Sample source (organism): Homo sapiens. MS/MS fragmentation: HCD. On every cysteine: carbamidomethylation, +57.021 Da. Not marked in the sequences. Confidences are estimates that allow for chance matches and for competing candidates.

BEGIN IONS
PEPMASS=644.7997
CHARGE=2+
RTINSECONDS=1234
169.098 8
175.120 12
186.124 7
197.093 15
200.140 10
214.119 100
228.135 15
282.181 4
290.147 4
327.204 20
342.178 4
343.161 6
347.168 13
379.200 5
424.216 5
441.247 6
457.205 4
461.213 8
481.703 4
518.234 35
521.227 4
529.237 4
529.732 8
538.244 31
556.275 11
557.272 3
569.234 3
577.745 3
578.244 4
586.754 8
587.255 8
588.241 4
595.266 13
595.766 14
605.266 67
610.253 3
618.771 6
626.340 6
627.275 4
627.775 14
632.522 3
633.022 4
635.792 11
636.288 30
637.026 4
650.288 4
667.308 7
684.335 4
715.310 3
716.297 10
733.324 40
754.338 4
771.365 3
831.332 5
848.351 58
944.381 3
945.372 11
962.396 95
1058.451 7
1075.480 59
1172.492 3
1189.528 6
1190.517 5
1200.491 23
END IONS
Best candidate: VNLNDQSGNGDR
Confidence: 99%
Alternative assignments: -
Modified residues: none | Formula: C49H81N19O22 | Calculated mass: 1287.5804 Da | Protein match: WD repeat-containing protein 20 (WDR20, Q8TBZ3) | Protein's organism: Homo sapiens | Measured neutral mass: 1287.585 Da | Stretches of unproven order: none
Interpreted peaks: 175.120: y1, 186.124: a2, 197.093: b2-17, 200.140: NL-28 internal, 214.119: b2, 228.135: NL internal, 290.147: y2, 327.204: b3, 342.178: NLN internal, 343.161: LND internal, 347.168: y3, 424.216: b4-17, 441.247: b4, 457.205: NLND internal, 461.213: y4, 481.703: y9(2+), 518.234: y5, 529.237: y10-18(2+), 529.732: y10-17(2+), 538.244: y10(2+), 556.275: b5, 586.754: y11-17(2+), 587.255: y6-18, 588.241: y6-17, 595.266: y11(2+), 595.766: y11(2+) isotope, 605.266: y6, 635.792: parent-18(2+), 636.288: parent-17(2+), 667.308: b6-17, 684.335: b6, 715.310: y7-18, 716.297: y7-17, 733.324: y7, 754.338: b7-17, 771.365: b7, 831.332: y8-17, 848.351: y8, 944.381: y9-18, 945.372: y9-17, 962.396: y9, 1058.451: y10-17, 1075.480: y10, 1172.492: y11-17, 1189.528: y11